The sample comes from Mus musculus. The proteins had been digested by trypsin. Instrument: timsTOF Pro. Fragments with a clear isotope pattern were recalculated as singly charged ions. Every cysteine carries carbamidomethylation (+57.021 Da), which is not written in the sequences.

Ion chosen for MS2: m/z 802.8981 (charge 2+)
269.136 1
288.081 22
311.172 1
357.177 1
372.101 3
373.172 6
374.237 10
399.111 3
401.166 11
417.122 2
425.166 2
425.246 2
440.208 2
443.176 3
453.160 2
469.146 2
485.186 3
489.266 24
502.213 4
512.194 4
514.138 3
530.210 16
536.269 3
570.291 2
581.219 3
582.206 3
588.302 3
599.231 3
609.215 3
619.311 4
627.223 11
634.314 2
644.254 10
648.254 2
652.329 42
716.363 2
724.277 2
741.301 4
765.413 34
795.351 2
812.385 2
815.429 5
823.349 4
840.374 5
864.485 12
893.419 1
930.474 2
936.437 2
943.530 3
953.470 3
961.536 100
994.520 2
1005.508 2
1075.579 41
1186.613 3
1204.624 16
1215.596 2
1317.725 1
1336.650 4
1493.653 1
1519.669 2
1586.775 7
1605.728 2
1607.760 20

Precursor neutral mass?
Subtract 1.00728 from the m/z and multiply the result by 2: 1603.782 Da.

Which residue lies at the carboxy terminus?
K (lysine).

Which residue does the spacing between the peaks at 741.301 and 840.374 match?
For a gap of 99.073, the match is valine (V), with residue mass 99.068.

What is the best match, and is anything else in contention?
{"DGDLENPVLYN(+0.98)GAVK": 0.99}

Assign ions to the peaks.
b3 = 288.081; internal NPV = 311.172; internal LEN = 357.177; a4 = 373.172; y4 = 374.237; b4 = 401.166; y5 = 489.266; a5 = 502.213; b5-H2O = 512.194; b5 = 530.210; internal PVLYN(+0.98) = 588.302; b6-NH3 = 627.223; b6 = 644.254; y6 = 652.329; b7-NH3 = 724.277; b7 = 741.301; y7 = 765.413; a8 = 812.385; b8-NH3 = 823.349; b8 = 840.374; y8 = 864.485; b9-NH3 = 936.437; b9 = 953.470; y9 = 961.536; y10 = 1075.579; y11-H2O = 1186.613; y11 = 1204.624